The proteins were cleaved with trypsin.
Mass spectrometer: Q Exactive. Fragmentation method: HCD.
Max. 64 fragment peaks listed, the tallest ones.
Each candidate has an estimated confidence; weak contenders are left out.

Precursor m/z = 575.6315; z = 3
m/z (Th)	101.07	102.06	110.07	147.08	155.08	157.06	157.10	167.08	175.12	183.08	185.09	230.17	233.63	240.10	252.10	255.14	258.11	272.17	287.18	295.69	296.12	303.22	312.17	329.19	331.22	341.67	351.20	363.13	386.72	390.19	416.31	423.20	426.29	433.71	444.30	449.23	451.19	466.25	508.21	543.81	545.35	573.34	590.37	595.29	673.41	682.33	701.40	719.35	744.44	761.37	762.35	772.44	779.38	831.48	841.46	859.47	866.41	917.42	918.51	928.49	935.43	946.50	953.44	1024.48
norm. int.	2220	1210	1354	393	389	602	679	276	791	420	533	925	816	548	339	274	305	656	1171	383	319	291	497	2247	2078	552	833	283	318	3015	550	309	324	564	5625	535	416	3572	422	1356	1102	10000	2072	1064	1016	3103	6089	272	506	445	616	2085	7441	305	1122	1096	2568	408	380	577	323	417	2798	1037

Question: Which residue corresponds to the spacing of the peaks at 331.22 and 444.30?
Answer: Here the gap is 113.08, a match for leucine or isoleucine (L/I) with its residue mass of 113.08.

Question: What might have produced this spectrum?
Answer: (+229.16)-TLEQASSPSEHGPR
Posterior probability: 0.99

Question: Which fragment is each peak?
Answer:
y1+: 175.12
y2+: 272.17
y3+: 329.19
y4+: 466.25
y4++: 233.63
y5+: 595.29
y6+: 682.33
y6++: 341.67
y7+: 779.38
y7++: 390.19
y8+: 866.41
y8++: 433.71
y9+: 953.44
y10+: 1024.48
b1+: 331.22
b2+: 444.30
b3+: 573.34
b4+: 701.40
b5+: 772.44
b6+: 859.47
b7+: 946.50
y2-NH3+: 255.14
y3-NH3+: 312.17
y4-NH3+: 449.23
y7-H2O+: 761.37
y7-NH3+: 762.35
y9-H2O+: 935.43
b2-H2O+: 426.29
b6-H2O+: 841.46
b7-H2O+: 928.49
a1+: 303.22
a2+: 416.31
a3+: 545.35
a4+: 673.41
a5+: 744.44
a6+: 831.48
a7+: 918.51
int(GP): 155.08
int(SP-CO): 157.10
int(SP-H2O): 167.08
int(SP): 185.09
int(EQ-H2O): 240.10
int(EQ): 258.11
int(PSEH): 451.19
int(PSEHG): 508.21
immonium Q: 101.07
immonium E: 102.06
immonium H: 110.07
intact tag: 230.17

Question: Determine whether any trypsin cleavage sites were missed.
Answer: No missed cleavages.

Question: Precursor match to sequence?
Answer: m/z (calc) = 575.6303; error = +2.0 ppm.

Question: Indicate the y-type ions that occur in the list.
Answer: y1, y2, y3, y4, y5, y6, y7, y8, y9 and y10.

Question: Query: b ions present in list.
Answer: b1, b2, b3, b4, b5, b6 and b7.